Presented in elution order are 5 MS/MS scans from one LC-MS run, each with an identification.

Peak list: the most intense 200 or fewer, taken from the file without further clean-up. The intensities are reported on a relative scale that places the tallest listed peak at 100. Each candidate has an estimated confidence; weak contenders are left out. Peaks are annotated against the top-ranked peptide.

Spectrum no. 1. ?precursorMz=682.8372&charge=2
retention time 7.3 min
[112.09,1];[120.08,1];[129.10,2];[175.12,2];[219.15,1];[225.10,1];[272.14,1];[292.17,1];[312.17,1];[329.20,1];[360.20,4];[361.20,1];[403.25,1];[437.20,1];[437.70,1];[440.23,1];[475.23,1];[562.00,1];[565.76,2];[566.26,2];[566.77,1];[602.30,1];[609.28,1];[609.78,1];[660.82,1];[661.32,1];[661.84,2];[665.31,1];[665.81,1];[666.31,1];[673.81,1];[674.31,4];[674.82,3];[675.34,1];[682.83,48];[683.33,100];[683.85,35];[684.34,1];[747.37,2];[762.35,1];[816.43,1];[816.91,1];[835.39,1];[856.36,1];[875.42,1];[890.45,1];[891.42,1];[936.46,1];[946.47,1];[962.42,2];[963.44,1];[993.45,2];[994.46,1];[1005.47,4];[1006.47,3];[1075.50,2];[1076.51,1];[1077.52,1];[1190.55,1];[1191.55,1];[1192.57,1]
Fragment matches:
112.09 → imm. R-NH3
120.08 → imm. F
175.12 → y1+
219.15 → a2+
272.14 → y2-NH3+
360.20 → y3+
361.20 → y3+ 13C
403.25 → b3+
475.23 → y4+
674.31 → precursor-NH3++
674.82 → precursor-NH3++ 13C
682.83 → precursor++
762.35 → y7+
890.45 → b8+
962.42 → y9+
1005.47 → b9+
1006.47 → b9+ 13C
1190.55 → b11+
Leading candidate: VFRAETGEDANR
Reliability: fairly confident
Formula: C56H89N19O21
Probable second peptide in the scan: YKEAQGGIEESR, 2+, precursor 683.84. Ions: b2+ 292.17, y7+ 747.37, y8+ 875.42, y9+ 946.47, y10+ 1075.50

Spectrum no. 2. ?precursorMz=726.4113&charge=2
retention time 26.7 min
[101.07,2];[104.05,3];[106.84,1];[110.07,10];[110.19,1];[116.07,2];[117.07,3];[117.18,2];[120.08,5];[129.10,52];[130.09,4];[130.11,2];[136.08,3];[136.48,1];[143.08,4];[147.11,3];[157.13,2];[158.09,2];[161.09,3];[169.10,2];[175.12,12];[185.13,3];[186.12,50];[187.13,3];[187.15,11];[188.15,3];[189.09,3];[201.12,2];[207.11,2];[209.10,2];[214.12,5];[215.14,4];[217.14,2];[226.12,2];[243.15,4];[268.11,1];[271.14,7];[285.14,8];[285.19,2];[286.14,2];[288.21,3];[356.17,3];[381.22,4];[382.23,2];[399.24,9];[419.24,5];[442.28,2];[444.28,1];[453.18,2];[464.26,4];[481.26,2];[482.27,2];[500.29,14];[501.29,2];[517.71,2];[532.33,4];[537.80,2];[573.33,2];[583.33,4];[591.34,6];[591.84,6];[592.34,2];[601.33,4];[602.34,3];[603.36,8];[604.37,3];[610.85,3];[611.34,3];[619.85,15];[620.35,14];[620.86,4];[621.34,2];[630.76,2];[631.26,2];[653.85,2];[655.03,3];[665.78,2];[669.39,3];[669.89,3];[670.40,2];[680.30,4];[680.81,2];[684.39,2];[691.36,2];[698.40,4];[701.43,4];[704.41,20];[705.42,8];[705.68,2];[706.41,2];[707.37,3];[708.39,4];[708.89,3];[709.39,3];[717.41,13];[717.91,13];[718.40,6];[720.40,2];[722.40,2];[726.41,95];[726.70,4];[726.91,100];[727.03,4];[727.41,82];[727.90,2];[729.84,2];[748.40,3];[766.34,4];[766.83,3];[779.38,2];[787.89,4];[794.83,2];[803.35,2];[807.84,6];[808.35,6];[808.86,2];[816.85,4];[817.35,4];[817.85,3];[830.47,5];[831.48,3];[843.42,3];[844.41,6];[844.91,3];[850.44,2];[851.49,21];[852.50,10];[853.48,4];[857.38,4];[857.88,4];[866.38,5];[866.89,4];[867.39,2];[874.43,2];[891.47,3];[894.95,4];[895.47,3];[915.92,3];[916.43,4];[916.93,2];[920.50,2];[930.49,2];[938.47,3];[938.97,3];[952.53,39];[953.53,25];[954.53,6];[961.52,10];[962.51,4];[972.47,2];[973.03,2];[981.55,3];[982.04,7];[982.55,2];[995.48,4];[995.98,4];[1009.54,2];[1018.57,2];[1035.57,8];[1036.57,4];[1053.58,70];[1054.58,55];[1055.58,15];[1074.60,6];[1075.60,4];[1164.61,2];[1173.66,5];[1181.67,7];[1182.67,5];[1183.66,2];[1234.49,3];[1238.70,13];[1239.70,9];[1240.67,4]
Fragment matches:
104.05 → imm. M
120.08 → imm. F
157.13 → internal AL-CO
158.09 → y1-NH3+
175.12 → y1+
185.13 → internal AL
186.12 → a3+
187.13 → a3+ 13C
214.12 → b3+
243.15 → a4+
271.14 → b4+
285.19 → internal VGK
288.21 → y2+
381.22 → b5-H2O+
382.23 → b5-H2O+ 13C
399.24 → b5+
419.24 → y3+
500.29 → b6+
501.29 → b6+ 13C
532.33 → y4+
583.33 → b7-H2O+
591.34 → y10++
591.84 → y10++ 13C
592.34 → y10++ 13C2
601.33 → b7+
603.36 → y5+
604.37 → y5+ 13C
610.85 → y11-H2O++
611.34 → y11-NH3++
619.85 → y11++
620.35 → y11++ 13C
620.86 → y11++ 13C2
669.39 → y12++
669.89 → y12++ 13C
704.41 → y6+
705.42 → y6+ 13C
717.41 → precursor-H2O++
717.91 → precursor-H2O++ 13C
718.40 → precursor-H2O++ 13C2
726.41 → precursor++
726.91 → precursor++ 13C
727.41 → precursor++ 13C2
748.40 → b8+
851.49 → y7+
852.50 → y7+ 13C
920.50 → b10+
952.53 → y8+
953.53 → y8+ 13C
954.53 → y8+ 13C2
1035.57 → y9-H2O+
1036.57 → y9-H2O+ 13C
1053.58 → y9+
1054.58 → y9+ 13C
1055.58 → y9+ 13C2
1164.61 → b12+
1181.67 → y10+
1182.67 → y10+ 13C
1238.70 → y11+
1239.70 → y11+ 13C
Leading candidate: GGVGKTTFTALMLR
Reliability: confident
Formula: C64H110N18O18S

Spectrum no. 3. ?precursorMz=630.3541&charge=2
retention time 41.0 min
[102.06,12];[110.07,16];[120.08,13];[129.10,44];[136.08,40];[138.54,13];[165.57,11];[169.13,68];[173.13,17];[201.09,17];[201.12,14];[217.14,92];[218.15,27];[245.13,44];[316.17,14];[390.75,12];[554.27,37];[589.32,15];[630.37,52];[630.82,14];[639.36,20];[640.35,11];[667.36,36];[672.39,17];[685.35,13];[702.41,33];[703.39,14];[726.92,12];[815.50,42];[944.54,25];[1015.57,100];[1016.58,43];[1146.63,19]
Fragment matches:
102.06 → imm. E
129.10 → y1-H2O+
201.09 → internal AE
201.12 → y2-NH3+
217.14 → a2+
218.15 → y2+
245.13 → b2+
316.17 → b3+
589.32 → y5+
702.41 → y6+
815.50 → y7+
944.54 → y8+
1015.57 → y9+
1016.58 → y9+ 13C
1146.63 → y10+
Leading candidate: LMAELLEELAK
Reliability: confident
Formula: C56H98N12O18S

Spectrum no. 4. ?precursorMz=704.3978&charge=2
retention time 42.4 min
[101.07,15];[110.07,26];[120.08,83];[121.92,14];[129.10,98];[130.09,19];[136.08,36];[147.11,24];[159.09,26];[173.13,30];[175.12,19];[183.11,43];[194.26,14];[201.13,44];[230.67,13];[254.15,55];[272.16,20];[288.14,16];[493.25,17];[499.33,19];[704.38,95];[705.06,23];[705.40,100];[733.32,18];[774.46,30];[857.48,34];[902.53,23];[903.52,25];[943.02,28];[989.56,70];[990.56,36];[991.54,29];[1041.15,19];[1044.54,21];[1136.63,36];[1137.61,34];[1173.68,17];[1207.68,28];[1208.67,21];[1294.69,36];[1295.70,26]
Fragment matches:
120.08 → imm. F
129.10 → y1-H2O+
130.09 → y1-NH3+
147.11 → y1+
173.13 → a2+
183.11 → b2-H2O+
201.13 → b2+
254.15 → b3-H2O+
272.16 → b3+
902.53 → y8+
989.56 → y9+
1136.63 → y10+
1207.68 → y11+
1208.67 → y11+ 13C
1294.69 → y12+
1295.70 → y12+ 13C
Leading candidate: ISAFSDLETLLAK
Reliability: confident
Formula: C64H106N14O21

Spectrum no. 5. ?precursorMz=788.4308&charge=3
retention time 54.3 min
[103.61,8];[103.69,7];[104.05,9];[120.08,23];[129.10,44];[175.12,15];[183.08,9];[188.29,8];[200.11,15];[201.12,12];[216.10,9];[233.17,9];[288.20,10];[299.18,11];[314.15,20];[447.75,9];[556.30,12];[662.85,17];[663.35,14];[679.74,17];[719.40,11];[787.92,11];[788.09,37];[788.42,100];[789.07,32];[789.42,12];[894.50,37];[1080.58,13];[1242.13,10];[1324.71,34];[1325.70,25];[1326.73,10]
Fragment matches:
120.08 → imm. F
175.12 → y1+
183.08 → b2-NH3+
200.11 → b2+
201.12 → internal LS
314.15 → b3+
447.75 → y7++
556.30 → y4+
662.85 → y10++
663.35 → y10++ 13C
719.40 → y11++
894.50 → y7+
1080.58 → y8+
1324.71 → y10+
Leading candidate: AQNLALSLDIPFWPQLPHFR
Reliability: fairly confident
Formula: C113H167N29O27

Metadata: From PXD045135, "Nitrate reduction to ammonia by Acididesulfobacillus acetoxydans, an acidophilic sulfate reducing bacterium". The sample was taken from Acididesulfobacillus acetoxydans. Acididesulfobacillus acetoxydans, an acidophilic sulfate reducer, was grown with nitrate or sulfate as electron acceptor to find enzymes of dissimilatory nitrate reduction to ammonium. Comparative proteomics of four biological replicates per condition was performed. The sample: strain: DSM 29876; material: cells; medium: anoxic basal medium with glycerol and yeast extract; time: mid-exponential phase; treatment: nitrate as electron acceptor (20 mM nitrate). The digesting enzyme was trypsin. Mass spectrometer Orbitrap Exploris 480, fragmentation HCD.